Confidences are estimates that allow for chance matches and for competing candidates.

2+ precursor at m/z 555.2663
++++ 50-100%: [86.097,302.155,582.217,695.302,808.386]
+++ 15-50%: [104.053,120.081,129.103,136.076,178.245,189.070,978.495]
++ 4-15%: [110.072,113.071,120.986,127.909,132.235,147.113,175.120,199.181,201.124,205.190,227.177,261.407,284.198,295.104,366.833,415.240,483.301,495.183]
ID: MGLLLSC[Carbamidomethyl]C[Carbamidomethyl]R
Confidence: high, 99%
Chemical formula: C44H80N14O13S3; Precursor mass error: -1.0 ppm; Intensity explained: 75%; Order taken from the database: none
Fragment annotation: y1 = 175.120, y3 = 495.183, y4 = 582.217, y5 = 695.302, y6 = 808.386, y8 = 978.495, b2 = 189.070, b3 = 302.155, b4 = 415.240, int. LL-CO = 199.181, int. LS = 201.124, int. LL = 227.177, int. GLL = 284.198, L/I immonium = 86.097, M immonium = 104.053

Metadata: The specimen is from Prevotella intermedia ATCC 25611 = DSM 20706. Experimental condition: strain: ATCC 25611. Enzymatic digestion was performed using trypsin. Instrument: Orbitrap Fusion Lumos.